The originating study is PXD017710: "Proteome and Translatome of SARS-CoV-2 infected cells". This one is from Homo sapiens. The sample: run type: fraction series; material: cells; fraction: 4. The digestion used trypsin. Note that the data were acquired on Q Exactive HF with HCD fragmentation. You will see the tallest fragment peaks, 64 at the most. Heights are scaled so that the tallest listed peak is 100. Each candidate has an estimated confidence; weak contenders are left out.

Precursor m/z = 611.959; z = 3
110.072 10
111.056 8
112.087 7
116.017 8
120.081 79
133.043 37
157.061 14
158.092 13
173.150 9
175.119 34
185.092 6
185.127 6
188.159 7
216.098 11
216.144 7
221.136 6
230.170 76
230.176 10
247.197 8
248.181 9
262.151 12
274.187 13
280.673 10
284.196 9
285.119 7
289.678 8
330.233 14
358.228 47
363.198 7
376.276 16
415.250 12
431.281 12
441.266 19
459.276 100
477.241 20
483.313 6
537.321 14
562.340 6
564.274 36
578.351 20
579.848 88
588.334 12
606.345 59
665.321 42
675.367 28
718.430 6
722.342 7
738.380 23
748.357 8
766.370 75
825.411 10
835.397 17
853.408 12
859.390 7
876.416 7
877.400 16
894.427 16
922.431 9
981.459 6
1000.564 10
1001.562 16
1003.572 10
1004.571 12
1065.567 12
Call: (tmt)-QTFC(cam)SSQTTSNTSR, very high
Molecular formula: C70[13C]4H121N22[15N]O29S | Monoisotopic mass: 1832.8526 Da | Share of listed intensity explained: 67% | Backbone bonds with an ion: 12 of 13 | Protein: DNA-directed RNA polymerase III subunit RPC5 (POLR3E, Q9NVU0) | Location: 100-113 | Observed mass: 1832.855 Da | Order not fixed by the main ion series: Q7-T8
Annotated peaks:
| m/z | ion |
|---|---|
| 112.087 | imm(R-NH3) |
| 120.081 | imm(F) |
| 133.043 | imm(C(cam)) |
| 158.092 | y_1-NH3 |
| 175.119 | y_1 |
| 216.098 | internal-SQ |
| 230.170 | whole tag |
| 262.151 | y_2 |
| 330.233 | a_1 |
| 358.228 | b_1 |
| 363.198 | y_3 |
| 431.281 | a_2 |
| 441.266 | b_2-H2O |
| 459.276 | b_2 |
| 477.241 | y_4 |
| 564.274 | y_5 |
| 578.351 | a_3 |
| 588.334 | b_3-H2O |
| 606.345 | b_3 |
| 665.321 | y_6 |
| 738.380 | a_4 |
| 766.370 | b_4 |
| 825.411 | a_5 |
| 835.397 | b_5-H2O |
| 853.408 | b_5 |
| 876.416 | y_8-H2O |
| 877.400 | y_8-NH3 |
| 894.427 | y_8 |
| 922.431 | b_6-H2O |
| 981.459 | y_9 |